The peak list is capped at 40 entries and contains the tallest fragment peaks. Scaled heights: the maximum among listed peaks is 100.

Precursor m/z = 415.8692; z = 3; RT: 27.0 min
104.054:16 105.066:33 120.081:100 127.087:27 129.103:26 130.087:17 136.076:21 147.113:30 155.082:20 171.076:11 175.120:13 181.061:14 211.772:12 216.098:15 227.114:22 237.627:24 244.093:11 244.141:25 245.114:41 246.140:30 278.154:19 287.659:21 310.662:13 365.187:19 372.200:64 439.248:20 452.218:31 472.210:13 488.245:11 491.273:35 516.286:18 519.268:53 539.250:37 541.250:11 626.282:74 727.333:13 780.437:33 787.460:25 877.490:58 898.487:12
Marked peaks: imm(M) (104.054), imm(F) (120.081), y1-H2O (129.103), y1-NH3 (130.087), y1 (147.113), b2-NH3 (227.114), b2 (244.141), y2 (278.154), b5^2 (310.662), y3 (365.187), b3 (372.200), y4 (452.218), a4 (491.273), b4 (519.268), y5 (539.250), y6 (626.282), y7 (727.333)
Top candidate: SRQFTSSSSMK
Confidence in the match: secure
Modified residues: none; Mass error: +3.1 ppm; Bond coverage: 9 of 10

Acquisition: The sample was taken from Homo sapiens. Experimental condition: material: stimulated saliva; extract: LysC and trypsin digest; method: nano-LC C18 reversed phase, Q Exactive HF, top12 DDA HCD. The peptide ions were fragmented by HCD.